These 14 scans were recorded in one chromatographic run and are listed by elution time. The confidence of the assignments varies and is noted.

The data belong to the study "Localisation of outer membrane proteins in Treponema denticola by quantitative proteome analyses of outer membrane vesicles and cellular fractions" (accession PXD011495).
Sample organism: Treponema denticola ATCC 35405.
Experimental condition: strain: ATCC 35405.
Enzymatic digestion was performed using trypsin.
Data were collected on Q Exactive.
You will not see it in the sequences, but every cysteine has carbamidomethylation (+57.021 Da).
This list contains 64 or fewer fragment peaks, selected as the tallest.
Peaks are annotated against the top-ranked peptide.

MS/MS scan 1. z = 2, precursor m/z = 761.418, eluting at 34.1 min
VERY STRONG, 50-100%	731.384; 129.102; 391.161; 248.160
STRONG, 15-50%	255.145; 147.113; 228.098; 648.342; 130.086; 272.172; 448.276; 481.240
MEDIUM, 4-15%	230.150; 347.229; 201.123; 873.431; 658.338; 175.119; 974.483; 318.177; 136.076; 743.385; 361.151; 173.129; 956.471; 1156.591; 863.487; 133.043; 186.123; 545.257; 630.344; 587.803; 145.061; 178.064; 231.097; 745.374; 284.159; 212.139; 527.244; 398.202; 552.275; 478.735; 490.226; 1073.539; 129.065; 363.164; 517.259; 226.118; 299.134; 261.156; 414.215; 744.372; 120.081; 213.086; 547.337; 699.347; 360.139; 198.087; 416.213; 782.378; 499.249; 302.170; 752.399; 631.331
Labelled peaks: 129.102 y(1)-H2O; 130.086 y(1)-NH3; 147.113 y(1); 186.123 b(2); 230.150 y(2)-H2O; 248.160 y(2); 284.159 internal-TVT-H2O; 302.170 internal-TVT; 347.229 y(3); 360.139 internal-TEE; 398.202 b(4)-H2O; 416.213 b(4); 448.276 y(4); 478.735 b(9)-H2O(2+); 517.259 a(5); 527.244 b(5)-H2O; 545.257 b(5); 547.337 y(5); 587.803 b(11)(2+); 630.344 a(6); 658.338 b(6); 745.374 b(7); 752.399 prec-NH3(2+); 863.487 y(8); 873.431 b(8); 956.471 b(9)-H2O; 974.483 b(9); 1073.539 b(10); 1156.591 b(11)-H2O
First choice: KGTEEISQTVTVTK via the M+1 peak
Est. probability: 0.90
PTMs: none
Molecular formula: C64H113N17O25
Observed mass: 1520.821 Da (M+1 peak)

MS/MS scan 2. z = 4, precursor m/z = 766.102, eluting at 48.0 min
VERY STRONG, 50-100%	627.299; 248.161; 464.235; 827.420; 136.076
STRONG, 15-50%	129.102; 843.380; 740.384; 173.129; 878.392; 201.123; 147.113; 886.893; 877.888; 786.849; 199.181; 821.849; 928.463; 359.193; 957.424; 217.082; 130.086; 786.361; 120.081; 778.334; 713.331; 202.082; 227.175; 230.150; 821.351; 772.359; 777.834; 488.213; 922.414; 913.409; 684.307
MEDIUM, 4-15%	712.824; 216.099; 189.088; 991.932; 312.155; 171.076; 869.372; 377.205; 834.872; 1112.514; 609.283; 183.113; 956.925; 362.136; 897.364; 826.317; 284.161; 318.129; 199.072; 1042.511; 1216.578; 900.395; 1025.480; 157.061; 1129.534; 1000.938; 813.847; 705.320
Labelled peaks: 120.081 F immonium; 129.102 y(1)-H2O; 130.086 y(1)-NH3; 136.076 Y immonium; 147.113 y(1); 171.076 internal-TS-H2O; 173.129 a(2); 183.113 b(2)-H2O; 189.088 internal-TS; 199.072 internal-SE-H2O; 201.123 b(2); 202.082 internal-NS; 216.099 internal-NT; 217.082 internal-SE; 230.150 y(2)-H2O; 248.161 y(2); 312.155 b(3)-H2O; 318.129 internal-SET; 359.193 y(3)-H2O; 377.205 y(3); 464.235 y(4); 609.283 y(5)-H2O; 627.299 y(5); 684.307 b(12)(2+); 712.824 b(13)(2+); 713.331 b(13)(2+) M+1; 740.384 y(6); 777.834 b(14)-NH3(2+); 778.334 b(14)-NH3(2+) M+1; 786.361 b(14)(2+); 826.317 b(7); 827.420 y(7); 834.872 b(15)-NH3(2+); 843.380 b(15)(2+); 877.888 b(16)-H2O(2+); 878.392 b(16)-NH3(2+); 886.893 b(16)(2+); 897.364 b(8); 913.409 b(17)-H2O(2+); 922.414 b(17)(2+); 928.463 y(8); 956.925 b(18)-H2O(2+); 957.424 b(18)-NH3(2+); 1000.938 b(19)-NH3(2+); 1025.480 y(9)-NH3; 1042.511 y(9); 1112.514 y(10)-NH3; 1129.534 y(10); 1216.578 y(11)
First choice: LSEEDDHASRLNGFNSASSNTSIYSETK via the M+2 peak
Est. probability: 0.99
PTMs: none
Molecular formula: C126H195N37O52
Observed mass: 3060.379 Da (M+2 peak)

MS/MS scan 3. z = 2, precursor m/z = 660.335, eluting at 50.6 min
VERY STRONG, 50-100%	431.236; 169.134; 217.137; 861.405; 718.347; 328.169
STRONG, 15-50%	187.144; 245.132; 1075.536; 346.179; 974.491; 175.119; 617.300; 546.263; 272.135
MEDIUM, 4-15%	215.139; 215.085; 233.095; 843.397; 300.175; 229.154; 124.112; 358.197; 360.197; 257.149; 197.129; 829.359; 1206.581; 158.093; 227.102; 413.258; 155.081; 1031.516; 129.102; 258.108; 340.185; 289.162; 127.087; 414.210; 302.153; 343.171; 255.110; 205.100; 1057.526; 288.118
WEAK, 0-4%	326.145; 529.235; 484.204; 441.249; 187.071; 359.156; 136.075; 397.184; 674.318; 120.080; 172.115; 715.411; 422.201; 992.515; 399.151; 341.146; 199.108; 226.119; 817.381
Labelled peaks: 158.093 y(1)-NH3; 175.119 y(1); 187.071 internal-AD; 187.144 internal-TI-CO; 197.129 internal-TI-H2O; 205.100 internal-MT-CO; 215.085 internal-MT-H2O; 215.139 internal-TI; 217.137 a(2); 229.154 internal-IE[Methyl]-CO; 233.095 internal-MT; 245.132 b(2); 257.149 internal-IE[Methyl]; 258.108 internal-ADA; 272.135 y(2)-NH3; 288.118 internal-TAD; 289.162 y(2); 328.169 b(3)-H2O; 340.185 internal-TIE[Methyl]-H2O; 343.171 y(3)-NH3; 346.179 b(3); 358.197 internal-TIE[Methyl]; 359.156 internal-TADA; 360.197 y(3); 414.210 y(4)-NH3; 422.201 y(8)-H2O(2+); 431.236 y(4); 441.249 b(4)-H2O; 529.235 y(5)-NH3; 546.263 y(5); 617.300 y(6); 718.347 y(7); 843.397 y(8)-H2O; 861.405 y(8); 974.491 y(9); 1031.516 b(10); 1057.526 y(10)-H2O; 1075.536 y(10); 1206.581 y(11)
First choice: IMTIE[Methyl]TADAANR
Est. probability: 0.90
PTMs: methylation on E5
Molecular formula: C54H94N16O20S
Observed mass: 1318.655 Da

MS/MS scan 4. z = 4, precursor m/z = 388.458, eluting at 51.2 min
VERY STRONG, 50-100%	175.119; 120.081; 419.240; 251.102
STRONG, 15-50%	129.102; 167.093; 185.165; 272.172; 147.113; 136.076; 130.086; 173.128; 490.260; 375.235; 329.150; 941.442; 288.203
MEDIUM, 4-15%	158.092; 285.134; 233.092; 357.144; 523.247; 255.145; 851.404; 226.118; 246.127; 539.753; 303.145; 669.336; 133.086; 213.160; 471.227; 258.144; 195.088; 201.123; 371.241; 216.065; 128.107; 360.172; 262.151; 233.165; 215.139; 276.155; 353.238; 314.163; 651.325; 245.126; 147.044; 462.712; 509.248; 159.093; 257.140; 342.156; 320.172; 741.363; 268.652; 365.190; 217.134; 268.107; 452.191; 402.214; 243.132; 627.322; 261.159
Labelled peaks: 120.081 F immonium; 158.092 y(1)-NH3; 175.119 y(1); 185.165 a(2); 213.160 b(2); 245.126 y(2)-NH3; 262.151 y(2); 314.163 y(5)(2+); 342.156 internal-FHG; 360.172 y(9)(3+); 375.235 y(3); 452.191 internal-HGE[Methyl]N; 462.712 y(8)-NH3(2+); 471.227 y(8)(2+); 490.260 y(4); 539.753 y(9)(2+); 627.322 y(5); 741.363 y(6); 941.442 y(8)
First choice: LVLFHGE[Methyl]NHDLSR
Est. probability: 0.85
PTMs: methylation on E7
Molecular formula: C69H107N21O20
Observed mass: 1549.803 Da

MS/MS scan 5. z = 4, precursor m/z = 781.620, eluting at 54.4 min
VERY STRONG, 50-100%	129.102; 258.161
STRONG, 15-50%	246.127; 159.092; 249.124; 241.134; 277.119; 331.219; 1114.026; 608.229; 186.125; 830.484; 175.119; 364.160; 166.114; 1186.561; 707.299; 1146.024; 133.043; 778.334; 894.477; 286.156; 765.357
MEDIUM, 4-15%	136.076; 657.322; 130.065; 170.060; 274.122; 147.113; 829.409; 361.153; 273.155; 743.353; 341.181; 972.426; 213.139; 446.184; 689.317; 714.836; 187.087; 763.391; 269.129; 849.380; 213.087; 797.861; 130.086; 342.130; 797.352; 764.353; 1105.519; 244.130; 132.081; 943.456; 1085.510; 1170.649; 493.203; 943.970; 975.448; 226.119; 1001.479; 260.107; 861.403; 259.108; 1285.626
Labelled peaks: 133.043 C(cam) immonium; 159.092 W immonium; 166.114 y(2)(2+); 175.119 y(1); 258.161 a(2); 273.155 internal-SGK; 286.156 b(2); 331.219 y(2); 342.130 internal-PED; 361.153 internal-CLS; 446.184 b(3); 657.322 y(12)-CH4SO(2+); 689.317 y(12)(2+); 764.353 y(20)(3+); 765.357 y(14)-CH4SO(2+); 797.352 y(14)(2+); 797.861 y(14)(2+) M+1; 829.409 y(15)-CH4SO(2+); 861.403 y(15)(2+); 943.970 b(17)(2+); 975.448 y(17)(2+); 1114.026 y(20)-CH4SO(2+); 1146.024 y(20)(2+); 1285.626 b(11)
First choice: WVCLSGKPEDLDKTDAAAM[Oxidation]SCINPDRR via the M+2 peak
Est. probability: 0.90
PTMs: oxidation on M19
Molecular formula: C129H209N39O45S3
Observed mass: 3122.451 Da (M+2 peak)

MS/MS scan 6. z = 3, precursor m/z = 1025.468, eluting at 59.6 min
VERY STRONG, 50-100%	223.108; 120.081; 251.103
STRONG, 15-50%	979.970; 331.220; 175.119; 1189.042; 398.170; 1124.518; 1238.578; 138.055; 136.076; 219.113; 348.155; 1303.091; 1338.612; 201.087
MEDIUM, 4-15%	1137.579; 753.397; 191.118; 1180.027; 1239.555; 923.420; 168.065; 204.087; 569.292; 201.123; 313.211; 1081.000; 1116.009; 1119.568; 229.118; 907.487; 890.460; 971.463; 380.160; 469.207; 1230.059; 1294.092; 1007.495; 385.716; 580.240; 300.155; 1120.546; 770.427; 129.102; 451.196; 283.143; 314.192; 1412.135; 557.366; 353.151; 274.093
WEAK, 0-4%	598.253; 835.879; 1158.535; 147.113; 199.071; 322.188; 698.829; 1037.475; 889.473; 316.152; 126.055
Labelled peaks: 120.081 F immonium; 136.076 Y immonium; 175.119 y(1); 191.118 internal-FA-CO; 201.087 internal-AE; 201.123 internal-IS; 219.113 internal-FA; 223.108 a(2); 229.118 internal-EV; 251.103 b(2); 300.155 internal-AEV; 313.211 y(2)-H2O; 314.192 y(2)-NH3; 316.152 internal-VES; 331.220 y(2); 348.155 internal-FAE; 380.160 b(3)-H2O; 385.716 y(6)(2+); 398.170 b(3); 451.196 b(4)-H2O; 469.207 b(4); 569.292 y(9)(2+); 580.240 b(5)-H2O; 598.253 b(5); 698.829 y(12)(2+); 753.397 y(6)-NH3; 770.427 y(6); 835.879 y(14)-NH3(2+); 889.473 y(7)-H2O; 890.460 y(7)-NH3; 907.487 y(7); 923.420 y(16)(2+); 971.463 y(17)-NH3(2+); 979.970 y(17)(2+); 1037.475 y(18)(2+); 1081.000 y(19)(2+); 1116.009 y(20)-NH3(2+); 1119.568 y(9)-H2O; 1120.546 y(9)-NH3; 1124.518 y(20)(2+); 1137.579 y(9); 1180.027 y(21)-H2O(2+); 1189.042 y(21)(2+); 1230.059 y(22)-NH3(2+); 1238.578 y(22)(2+); 1294.092 y(23)-H2O(2+); 1303.091 y(23)(2+); 1338.612 y(24)(2+); 1412.135 y(25)(2+)
First choice: SYFAEVESSDISAQYGSDTEHPLNDRR via the M+1 peak
Est. probability: 0.99
PTMs: none
Molecular formula: C130H193N37O50
Observed mass: 3073.382 Da (M+1 peak)

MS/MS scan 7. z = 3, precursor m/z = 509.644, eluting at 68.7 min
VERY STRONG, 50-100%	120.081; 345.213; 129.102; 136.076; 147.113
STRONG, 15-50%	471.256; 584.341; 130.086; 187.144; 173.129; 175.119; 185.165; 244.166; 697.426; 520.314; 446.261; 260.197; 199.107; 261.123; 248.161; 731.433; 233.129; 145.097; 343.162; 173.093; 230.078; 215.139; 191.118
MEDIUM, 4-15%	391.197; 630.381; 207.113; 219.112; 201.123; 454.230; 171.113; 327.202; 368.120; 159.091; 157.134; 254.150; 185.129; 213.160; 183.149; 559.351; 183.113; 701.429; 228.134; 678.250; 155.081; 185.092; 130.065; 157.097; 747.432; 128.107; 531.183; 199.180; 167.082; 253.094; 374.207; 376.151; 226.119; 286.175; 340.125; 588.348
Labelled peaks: 129.102 y(1)-H2O; 130.086 y(1)-NH3; 147.113 y(1); 226.119 b(2)-NH3; 248.161 y(2); 286.175 internal-TAI; 327.202 y(3)-H2O; 343.162 internal-NN[Deamidated]L; 345.213 y(3); 446.261 y(4); 454.230 b(4)-NH3; 471.256 b(4); 584.341 b(5); 630.381 y(6); 697.426 b(6); 731.433 y(7)
First choice: KNN[Deamidated]LILVTAITPTK
Est. probability: 0.50
Other contenders: KN[Deamidated]NLILVTAITPTK 0.45
Observed mass: 1525.910 Da

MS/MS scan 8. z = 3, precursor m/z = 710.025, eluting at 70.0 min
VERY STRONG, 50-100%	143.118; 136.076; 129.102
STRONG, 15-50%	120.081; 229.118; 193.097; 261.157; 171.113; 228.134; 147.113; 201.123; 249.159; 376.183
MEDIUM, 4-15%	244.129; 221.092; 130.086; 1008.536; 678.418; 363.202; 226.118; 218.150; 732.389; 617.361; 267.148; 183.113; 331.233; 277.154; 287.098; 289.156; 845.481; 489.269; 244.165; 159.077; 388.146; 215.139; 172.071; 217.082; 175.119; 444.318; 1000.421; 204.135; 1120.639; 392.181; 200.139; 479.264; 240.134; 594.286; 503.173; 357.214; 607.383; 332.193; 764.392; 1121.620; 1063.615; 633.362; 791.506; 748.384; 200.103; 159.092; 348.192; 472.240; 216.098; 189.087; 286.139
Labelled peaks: 129.102 y(1)-H2O; 130.086 y(1)-NH3; 136.076 Y immonium; 143.118 a(2); 147.113 y(1); 171.113 b(2); 172.071 internal-NG; 189.087 internal-DT-CO; 193.097 internal-GY-CO; 200.139 a(3); 201.123 internal-ID-CO; 216.098 internal-TN; 217.082 internal-DT; 221.092 internal-GY; 228.134 b(3); 229.118 internal-ID; 244.129 y(2)-NH3; 249.159 internal-YI-CO; 261.157 y(2); 277.154 internal-YI; 286.139 internal-GDI; 287.098 internal-NGD; 357.214 internal-LDK; 376.183 y(3); 388.146 internal-DTNG; 392.181 internal-YID; 472.240 y(4)-NH3; 489.269 y(4); 617.361 y(5); 732.389 y(6); 1008.536 y(8); 1121.620 y(9)
First choice: GIGYIDTNGDIYLDKIDNK via the M+1 peak
Est. probability: 0.90
Other contenders: GIGYIDTN[Deamidated]GDIYLDKIDNK 0.05
PTMs: none
Molecular formula: C94H147N23O33
Observed mass: 2127.053 Da (M+1 peak)

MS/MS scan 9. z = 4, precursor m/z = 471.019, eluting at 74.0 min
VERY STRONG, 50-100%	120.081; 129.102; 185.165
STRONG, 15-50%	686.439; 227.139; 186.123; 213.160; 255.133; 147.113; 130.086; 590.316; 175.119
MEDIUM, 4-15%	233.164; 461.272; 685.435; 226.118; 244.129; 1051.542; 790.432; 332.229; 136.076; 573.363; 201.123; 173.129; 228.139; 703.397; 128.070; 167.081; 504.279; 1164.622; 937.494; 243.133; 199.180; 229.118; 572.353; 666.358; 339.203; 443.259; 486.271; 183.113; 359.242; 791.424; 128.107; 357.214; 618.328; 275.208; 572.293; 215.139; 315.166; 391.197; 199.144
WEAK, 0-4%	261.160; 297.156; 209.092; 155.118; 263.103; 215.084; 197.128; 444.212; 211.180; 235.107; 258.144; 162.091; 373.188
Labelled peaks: 120.081 F immonium; 129.102 y(1)-H2O; 130.086 y(1)-NH3; 147.113 y(1); 173.129 internal-SI-CO; 183.113 internal-SI-H2O; 185.165 a(2); 186.123 internal-GK; 201.123 internal-SI; 213.160 b(2); 215.139 internal-IE-CO; 233.164 internal-IF-CO; 235.107 internal-FS; 243.133 internal-IE; 244.129 internal-DK; 261.160 internal-IF; 263.103 internal-FD; 275.208 y(2); 297.156 internal-EGK-H2O; 315.166 internal-EGK; 332.229 y(3); 357.214 internal-DKL; 391.197 internal-FDK; 443.259 y(4)-H2O; 444.212 internal-EEGK; 461.272 y(4); 504.279 internal-IFDK; 590.316 y(5); 703.397 y(6); 790.432 y(7); 937.494 y(8); 1051.542 y(9); 1164.622 y(10)
First choice: LVIFDKLNFSIEEGKK via the M+1 peak
Est. probability: 0.99
PTMs: none
Molecular formula: C88H142N20O25
Observed mass: 1880.047 Da (M+1 peak)

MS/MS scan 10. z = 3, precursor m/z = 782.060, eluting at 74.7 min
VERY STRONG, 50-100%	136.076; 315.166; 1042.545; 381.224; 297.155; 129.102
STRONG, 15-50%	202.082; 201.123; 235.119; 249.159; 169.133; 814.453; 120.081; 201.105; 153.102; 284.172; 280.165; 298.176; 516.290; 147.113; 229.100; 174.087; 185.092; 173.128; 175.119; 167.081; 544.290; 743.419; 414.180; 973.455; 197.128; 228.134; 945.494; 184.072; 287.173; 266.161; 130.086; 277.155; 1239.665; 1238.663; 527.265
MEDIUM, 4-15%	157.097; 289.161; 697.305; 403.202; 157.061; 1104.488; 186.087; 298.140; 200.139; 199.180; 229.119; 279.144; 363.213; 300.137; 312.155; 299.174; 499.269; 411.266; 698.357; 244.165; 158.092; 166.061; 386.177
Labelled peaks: 136.076 Y immonium; 158.092 y(1)-NH3; 175.119 y(1); 228.134 internal-LGG; 249.159 a(2); 277.155 b(2); 289.161 y(3); 300.137 internal-PMA; 386.177 y(4)-NH3; 403.202 y(4); 414.180 internal-PMAN; 516.290 y(5); 527.265 internal-PMANI; 698.357 b(7); 743.419 y(7); 814.453 y(8); 945.494 y(9); 973.455 b(9); 1042.545 y(10); 1104.488 b(10); 1238.663 y(12); 1239.665 y(12) M+1
First choice: YLGGVHAM[Oxidation]QMPVPMANIINGGR via the M+2 peak
Est. probability: 0.98
PTMs: oxidation on M8
Molecular formula: C101H164N30O28S3
Observed mass: 2343.158 Da (M+2 peak)

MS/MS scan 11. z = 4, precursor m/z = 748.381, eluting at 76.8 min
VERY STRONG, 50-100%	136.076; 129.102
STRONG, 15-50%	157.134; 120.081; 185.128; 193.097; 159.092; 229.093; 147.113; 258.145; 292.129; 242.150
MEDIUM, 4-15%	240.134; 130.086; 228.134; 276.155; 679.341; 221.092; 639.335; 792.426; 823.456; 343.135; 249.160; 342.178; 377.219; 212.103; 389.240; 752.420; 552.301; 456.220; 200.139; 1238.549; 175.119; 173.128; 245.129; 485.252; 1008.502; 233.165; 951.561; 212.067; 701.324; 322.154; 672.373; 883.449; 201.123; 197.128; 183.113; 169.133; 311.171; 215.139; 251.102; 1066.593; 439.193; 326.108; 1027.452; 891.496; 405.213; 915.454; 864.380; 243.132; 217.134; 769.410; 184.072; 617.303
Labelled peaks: 129.102 y(1)-H2O; 130.086 y(1)-NH3; 136.076 Y immonium; 147.113 y(1); 157.134 a(2); 159.092 W immonium; 173.128 internal-LS-CO; 183.113 internal-LS-H2O; 185.128 b(2); 193.097 internal-GY-CO; 200.139 internal-KA; 201.123 internal-LS; 215.139 internal-LE-CO; 221.092 internal-GY; 228.134 internal-LN; 229.093 internal-NN; 242.150 b(3); 243.132 internal-LE; 251.102 internal-SY; 258.145 y(2)-H2O; 276.155 y(2); 292.129 internal-AGY; 342.178 internal-LNN; 343.135 internal-NNN; 377.219 a(4); 389.240 y(3); 405.213 b(4); 456.220 internal-LNNN; 552.301 y(4); 639.335 y(5); 752.420 y(6); 769.410 y(13)(2+); 823.456 y(7); 915.454 y(15)(2+); 1008.502 y(16)(2+)
First choice: IAGYLNNNIWYEKEDVDKALSYLEK via the M+2 peak
Est. probability: 0.85
Other contenders: IAGYLNN[Deamidated]NIWYEKEDVDKALSYLEK via the M+1 peak 0.05
PTMs: none
Molecular formula: C137H206N32O43
Observed mass: 2989.495 Da (M+2 peak)

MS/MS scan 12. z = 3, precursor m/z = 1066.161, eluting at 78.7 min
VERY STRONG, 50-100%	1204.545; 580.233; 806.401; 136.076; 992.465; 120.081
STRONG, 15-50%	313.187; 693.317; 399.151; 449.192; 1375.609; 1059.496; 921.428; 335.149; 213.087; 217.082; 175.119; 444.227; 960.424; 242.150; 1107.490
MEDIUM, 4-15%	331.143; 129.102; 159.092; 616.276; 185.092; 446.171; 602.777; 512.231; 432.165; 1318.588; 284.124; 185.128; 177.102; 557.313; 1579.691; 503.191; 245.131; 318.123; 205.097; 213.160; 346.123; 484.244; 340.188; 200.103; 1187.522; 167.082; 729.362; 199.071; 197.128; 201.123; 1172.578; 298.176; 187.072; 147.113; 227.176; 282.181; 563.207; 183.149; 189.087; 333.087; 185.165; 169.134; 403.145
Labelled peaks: 120.081 F immonium; 175.119 y(1); 177.102 internal-GF-CO; 185.092 internal-PD-CO; 185.128 b(2); 185.165 internal-VI-CO; 187.072 internal-DA; 189.087 internal-SE-CO; 199.071 internal-SE-H2O; 200.103 internal-AQ; 205.097 internal-GF; 213.087 internal-PD; 213.160 internal-VI; 217.082 internal-SE; 227.176 internal-LI; 245.131 internal-ML; 284.124 internal-PDA; 313.187 b(3); 318.123 y(2)-NH3; 331.143 internal-AQM; 333.087 internal-GCD; 335.149 y(2); 346.123 internal-SEE; 399.151 internal-PDAD; 403.145 internal-SEEG; 432.165 y(3)-NH3; 444.227 b(4); 446.171 internal-LGCD; 449.192 y(3); 512.231 internal-PDADL; 557.313 b(5); 563.207 y(4)-NH3; 580.233 y(4); 602.777 y(10)(2+); 693.317 y(5); 806.401 y(6); 921.428 y(7); 960.424 b(9); 992.465 y(8); 1059.496 b(10); 1107.490 y(9); 1172.578 b(11); 1187.522 y(10)-NH3; 1204.545 y(10); 1318.588 y(11); 1375.609 y(12); 1579.691 y(14)
First choice: LAQMLGCDAVIVSEEGFGNPDADLIMNCR via the M+1 peak
Est. probability: 0.99
PTMs: only the fixed ones
Molecular formula: C133H215N37O46S4
Observed mass: 3195.461 Da (M+1 peak)

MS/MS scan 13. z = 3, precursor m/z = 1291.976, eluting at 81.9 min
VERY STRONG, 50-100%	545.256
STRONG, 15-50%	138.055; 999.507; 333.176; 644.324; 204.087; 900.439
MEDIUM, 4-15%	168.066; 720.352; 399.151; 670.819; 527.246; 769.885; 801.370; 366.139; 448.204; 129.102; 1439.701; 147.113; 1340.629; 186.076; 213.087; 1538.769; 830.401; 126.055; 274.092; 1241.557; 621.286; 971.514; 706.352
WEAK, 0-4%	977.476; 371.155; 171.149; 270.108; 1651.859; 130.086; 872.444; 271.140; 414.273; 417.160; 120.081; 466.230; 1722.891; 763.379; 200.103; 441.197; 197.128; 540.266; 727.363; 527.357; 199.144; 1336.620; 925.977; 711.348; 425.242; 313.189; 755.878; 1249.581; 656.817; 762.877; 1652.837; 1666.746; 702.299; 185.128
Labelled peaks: 120.081 F immonium; 129.102 y(1)-H2O; 130.086 y(1)-NH3; 147.113 y(1); 171.149 a(2); 185.128 internal-IA; 197.128 internal-VP; 199.144 b(2); 200.103 internal-AAG; 213.087 internal-PD; 270.108 internal-PDG; 271.140 internal-AAGA; 313.189 internal-IAAG; 333.176 y(3); 399.151 internal-PDGE; 441.197 internal-VPDE; 448.204 y(4); 527.246 y(5)-H2O; 540.266 internal-PDEVV; 545.256 y(5); 644.324 y(6); 670.819 b(12)(2+); 711.348 b(13)-H2O(2+); 720.352 b(13)(2+); 763.379 b(7); 769.885 b(14)(2+); 830.401 y(7); 872.444 a(8); 900.439 b(8); 925.977 b(18)(2+); 971.514 a(9); 977.476 y(8); 999.507 b(9); 1249.581 y(11); 1336.620 y(12); 1340.629 b(12); 1439.701 b(13); 1538.769 b(14); 1651.859 b(15); 1666.746 y(15); 1722.891 b(16)
First choice: VVGSFCIHVPDEVVIAAGAIATGLCSGSQFWVPDGEK via the M+1 peak
Est. probability: 0.99
PTMs: only the fixed ones
Molecular formula: C173H266N44O53S2
Observed mass: 3872.906 Da (M+1 peak)

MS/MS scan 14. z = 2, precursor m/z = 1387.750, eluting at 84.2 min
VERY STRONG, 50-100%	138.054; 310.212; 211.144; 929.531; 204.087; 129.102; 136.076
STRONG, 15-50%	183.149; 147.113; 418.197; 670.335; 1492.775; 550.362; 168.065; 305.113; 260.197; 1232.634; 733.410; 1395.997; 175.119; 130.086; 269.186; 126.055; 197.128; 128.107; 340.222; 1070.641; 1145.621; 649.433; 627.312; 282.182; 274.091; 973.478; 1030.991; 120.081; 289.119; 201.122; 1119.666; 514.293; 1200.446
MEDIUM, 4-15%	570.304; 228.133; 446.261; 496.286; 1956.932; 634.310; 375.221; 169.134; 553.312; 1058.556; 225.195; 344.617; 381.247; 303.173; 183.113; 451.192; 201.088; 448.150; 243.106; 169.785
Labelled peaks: 120.081 F immonium; 128.107 a(1); 129.102 y(1)-H2O; 130.086 y(1)-NH3; 136.076 Y immonium; 147.113 y(1); 260.197 y(2); 269.186 b(2); 282.182 internal-LAP; 310.212 internal-PIV; 340.222 b(3); 375.221 y(3); 381.247 internal-APIV; 446.261 y(4); 550.362 b(5); 553.312 internal-PIVWG; 649.433 b(6); 733.410 y(7); 929.531 y(9); 1058.556 y(10); 1119.666 b(10); 1145.621 y(11); 1232.634 y(12); 1492.775 y(14)
First choice: [Acetyl]-LLAPIVWGNLYFISSEPVSSIADLK
Est. probability: 0.70
Observed mass: 2773.485 Da